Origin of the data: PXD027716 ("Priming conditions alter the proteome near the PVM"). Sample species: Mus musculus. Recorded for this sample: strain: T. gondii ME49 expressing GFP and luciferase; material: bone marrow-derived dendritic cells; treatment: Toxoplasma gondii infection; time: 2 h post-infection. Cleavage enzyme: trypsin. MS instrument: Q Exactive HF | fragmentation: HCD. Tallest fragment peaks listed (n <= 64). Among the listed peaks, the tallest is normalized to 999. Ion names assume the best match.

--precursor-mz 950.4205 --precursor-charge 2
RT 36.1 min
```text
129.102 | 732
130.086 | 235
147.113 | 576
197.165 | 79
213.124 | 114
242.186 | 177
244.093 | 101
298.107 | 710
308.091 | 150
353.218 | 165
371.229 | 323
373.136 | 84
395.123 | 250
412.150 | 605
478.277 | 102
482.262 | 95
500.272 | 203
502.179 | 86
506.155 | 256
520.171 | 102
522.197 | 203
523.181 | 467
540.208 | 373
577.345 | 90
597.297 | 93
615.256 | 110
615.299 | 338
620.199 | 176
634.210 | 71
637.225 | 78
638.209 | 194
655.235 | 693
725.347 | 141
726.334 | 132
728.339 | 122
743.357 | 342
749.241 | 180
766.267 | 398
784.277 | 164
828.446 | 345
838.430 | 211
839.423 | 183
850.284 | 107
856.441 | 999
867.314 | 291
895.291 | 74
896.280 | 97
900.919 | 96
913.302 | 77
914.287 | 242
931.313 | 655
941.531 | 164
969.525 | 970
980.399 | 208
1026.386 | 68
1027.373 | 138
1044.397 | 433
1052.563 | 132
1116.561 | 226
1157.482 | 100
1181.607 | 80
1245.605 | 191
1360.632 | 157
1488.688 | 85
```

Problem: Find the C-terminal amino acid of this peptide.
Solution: K = lysine.

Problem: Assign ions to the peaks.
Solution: y1+ +K at 147.113, y2+ +C[+47.9847] at 298.107, y3+ +N at 412.150, y4+ +Q at 540.208, y5+ +D at 655.235, y6+ +E at 784.277, y7+ +M[+15.9949] at 931.313, y8+ +I at 1044.397, y9+ +I at 1157.482, b2+ +KL at 242.186, b3+ +E at 371.229, b4+ +E at 500.272, b5+ +D at 615.299, b6+ +Q at 743.357, b7+ +I at 856.441, b8+ +I at 969.525, b9+ +M[+15.9949] at 1116.561, b10+ +E at 1245.605, b11+ +D at 1360.632, b12+ +Q at 1488.688, y1-H2O+ at 129.102, y1-NH3+ at 130.086, y3-NH3+ at 395.123, y4-H2O+ at 522.197, y4-NH3+ at 523.181, y5-H2O+ at 637.225, y5-NH3+ at 638.209, y6-H2O+ at 766.267, y7-CH4SO+ at 867.314, y7-H2O+ at 913.302, y7-NH3+ at 914.287, y8-CH4SO+ at 980.399, y8-H2O+ at 1026.386, y8-NH3+ at 1027.373, b3-H2O+ at 353.218, b4-H2O+ at 482.262, b6-H2O+ at 725.347, b6-NH3+ at 726.334, b7-H2O+ at 838.430, b9-CH4SO+ at 1052.563, b10-CH4SO+ at 1181.607, a7+ at 828.446, a8+ at 941.531, int. DQ at 244.093, int. EDQ at 373.136, int. EEDQ at 502.179, int. M[+15.9949]EDQ at 520.171

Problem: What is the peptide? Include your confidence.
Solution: KLEEDQIIM[+15.9949]EDQNC[+47.9847]K
Confidence: high